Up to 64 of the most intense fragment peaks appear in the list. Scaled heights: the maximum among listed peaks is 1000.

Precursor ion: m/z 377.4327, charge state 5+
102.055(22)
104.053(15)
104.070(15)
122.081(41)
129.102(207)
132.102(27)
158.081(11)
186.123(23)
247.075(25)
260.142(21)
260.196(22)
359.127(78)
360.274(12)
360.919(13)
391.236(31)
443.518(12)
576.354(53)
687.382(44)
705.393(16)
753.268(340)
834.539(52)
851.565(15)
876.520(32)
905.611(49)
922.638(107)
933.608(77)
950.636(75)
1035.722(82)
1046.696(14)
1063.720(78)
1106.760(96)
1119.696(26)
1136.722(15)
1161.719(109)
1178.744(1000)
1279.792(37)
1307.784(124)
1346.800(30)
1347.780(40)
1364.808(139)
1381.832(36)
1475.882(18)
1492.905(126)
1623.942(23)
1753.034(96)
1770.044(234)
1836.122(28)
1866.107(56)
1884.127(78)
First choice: RRLVRIGVLDEGKMKL
ID confidence: 0.99
Elemental formula: C82H151N27O21S | Monoisotopic mass: 1882.1299 Da | Error: -1.5 ppm | Bonds covered: 9 of 15 | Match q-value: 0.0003 | Taxon: Bos taurus
Explained peaks:
imm. E: 102.055
imm. M: 104.053
y1: 132.102
int GK: 186.123
int KM: 260.142
y2: 260.196
y3: 391.236
y5: 576.354
y6-H2O: 687.382
y6: 705.393
b7-NH3: 834.539
b7: 851.565
b15²⁺: 876.520
a8: 922.638
b8-NH3: 933.608
b8: 950.636
a9: 1035.722
b9-NH3: 1046.696
b9: 1063.720
b10-NH3: 1161.719
b10: 1178.744
a11: 1279.792
b11: 1307.784
b12-H2O: 1346.800
b12-NH3: 1347.780
b12: 1364.808
b13-NH3: 1475.882
b13: 1492.905
b14: 1623.942

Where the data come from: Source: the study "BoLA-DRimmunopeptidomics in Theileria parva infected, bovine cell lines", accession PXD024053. The material is from Bos taurus. The spectra come from peptides that were not subjected to protease digestion.